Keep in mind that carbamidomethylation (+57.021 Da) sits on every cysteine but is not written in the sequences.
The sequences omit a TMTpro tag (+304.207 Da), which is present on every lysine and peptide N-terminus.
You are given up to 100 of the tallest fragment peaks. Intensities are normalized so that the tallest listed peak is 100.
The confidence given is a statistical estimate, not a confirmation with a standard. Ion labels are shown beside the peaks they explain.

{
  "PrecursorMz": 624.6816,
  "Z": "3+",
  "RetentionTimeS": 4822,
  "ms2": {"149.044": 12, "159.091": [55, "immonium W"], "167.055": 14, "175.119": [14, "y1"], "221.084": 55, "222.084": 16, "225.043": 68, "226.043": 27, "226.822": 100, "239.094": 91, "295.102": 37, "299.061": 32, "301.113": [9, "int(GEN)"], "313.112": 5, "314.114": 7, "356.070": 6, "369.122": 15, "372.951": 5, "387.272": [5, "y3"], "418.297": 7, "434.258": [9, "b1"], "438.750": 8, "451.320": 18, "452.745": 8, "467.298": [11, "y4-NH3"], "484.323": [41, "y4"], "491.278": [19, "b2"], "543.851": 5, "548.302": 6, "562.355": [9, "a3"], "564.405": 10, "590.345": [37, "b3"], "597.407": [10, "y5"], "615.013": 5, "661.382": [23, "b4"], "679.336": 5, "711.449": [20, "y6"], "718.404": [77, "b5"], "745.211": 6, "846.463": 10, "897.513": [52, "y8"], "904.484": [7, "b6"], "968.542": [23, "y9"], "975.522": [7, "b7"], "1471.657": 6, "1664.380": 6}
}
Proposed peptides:
1. EGVAGWAGENLPLVR (confidence 99%)
Modified residues: only the fixed ones
Theoretical neutral mass: 1871.0226 Da
Matched intensity: 42%
Backbone bonds with an ion: 12 of 14
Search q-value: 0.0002
Measured neutral mass: 1871.023 Da
Stretches of unproven order: G8-E9, L13-V14

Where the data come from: The proteins had been digested by trypsin. Acquisition was done on Orbitrap Fusion Lumos.